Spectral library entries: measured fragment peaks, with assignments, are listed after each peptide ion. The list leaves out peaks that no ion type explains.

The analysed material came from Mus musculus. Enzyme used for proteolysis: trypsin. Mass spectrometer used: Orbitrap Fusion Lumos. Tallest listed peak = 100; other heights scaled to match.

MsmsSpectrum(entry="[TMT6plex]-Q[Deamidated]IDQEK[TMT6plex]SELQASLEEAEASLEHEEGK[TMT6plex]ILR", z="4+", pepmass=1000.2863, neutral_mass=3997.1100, mz=[110.071,175.119,230.170,288.203,359.213,587.323,601.345,605.858,709.382,709.884,765.924,805.956,829.952,865.472,899.983,900.482,908.989,944.607,1030.051,1094.573,1210.709,1321.678,1339.750], intensity=[19,34,100,16,35,56,16,46,40,43,40,20,50,27,16,24,26,22,29,34,28,15,16], label=["immonium H","y1","intact tag","y2","b1","b3","b6^2","y8^2","b8^2","b8^2 M+1","b9^2","y12^2","b10^2","b11^2","b12-18^2","b12-17^2","b12^2","y6","b14^2","b15^2","y8","b20-17^2","y9"])
Chance of being right: 0.99